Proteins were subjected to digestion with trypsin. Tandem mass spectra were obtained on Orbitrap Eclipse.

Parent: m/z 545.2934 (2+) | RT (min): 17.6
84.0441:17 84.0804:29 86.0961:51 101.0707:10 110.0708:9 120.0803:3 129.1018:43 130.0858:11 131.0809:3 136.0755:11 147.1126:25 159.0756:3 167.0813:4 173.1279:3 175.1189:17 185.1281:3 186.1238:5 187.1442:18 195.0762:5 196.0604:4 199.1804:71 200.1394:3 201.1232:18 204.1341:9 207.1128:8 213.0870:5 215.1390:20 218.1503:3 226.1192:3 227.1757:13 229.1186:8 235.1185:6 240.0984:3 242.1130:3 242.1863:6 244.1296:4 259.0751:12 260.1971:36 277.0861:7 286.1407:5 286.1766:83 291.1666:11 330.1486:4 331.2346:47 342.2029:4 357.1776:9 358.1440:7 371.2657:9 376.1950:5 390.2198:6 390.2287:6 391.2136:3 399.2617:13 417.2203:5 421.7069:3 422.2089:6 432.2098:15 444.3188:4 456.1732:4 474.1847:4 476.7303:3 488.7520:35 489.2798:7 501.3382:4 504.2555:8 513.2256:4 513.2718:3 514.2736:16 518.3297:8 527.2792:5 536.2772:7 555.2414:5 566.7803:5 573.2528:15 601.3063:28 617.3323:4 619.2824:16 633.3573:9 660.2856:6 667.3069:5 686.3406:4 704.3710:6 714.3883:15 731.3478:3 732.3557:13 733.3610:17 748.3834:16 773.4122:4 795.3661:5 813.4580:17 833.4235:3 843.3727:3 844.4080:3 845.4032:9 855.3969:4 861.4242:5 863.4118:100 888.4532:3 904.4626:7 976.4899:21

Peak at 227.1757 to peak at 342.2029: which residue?
The two peaks differ by 115.0272; this matches aspartate (D), residue mass 115.0269.

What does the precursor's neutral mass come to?
Neutral mass: 1088.572 Da; formula: (m/z − 1.00728) × 2.

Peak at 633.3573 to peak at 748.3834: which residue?
A difference of 115.0261 is observed; it matches aspartate (D), residue mass 115.0269.

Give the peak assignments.
147.1126 = y1; 204.1341 = y2; 291.1666 = y3; 518.3297 = y5; 633.3573 = y6; 748.3834 = y7; 863.4118 = y8; 432.2098 = y8²⁺; 976.4899 = y9; 488.7520 = y9²⁺; 227.1757 = b2; 342.2029 = b3; 129.1018 = y1-H2O; 130.0858 = y1-NH3; 186.1238 = y2-H2O; 845.4032 = y8-H2O; 199.1804 = a2; 226.1192 = int(VSG-H2O); 244.1296 = int(VSG); 474.1847 = int(DDDK); 84.0804 = imm(K-NH3); 86.0961 = imm(L/I)

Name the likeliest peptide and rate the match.
LLDDDKVSGK
Estimated probability: 99%
Not ruled out: none
Probable co-eluting peptide: EM(+15.99)VISPQNR, charge 2, m/z 545.27; its peaks: 175.1189 = y1; 277.0861 = b2; 417.2203 = y3; 514.2736 = y4; 601.3063 = y5; 714.3883 = y6; 813.4580 = y7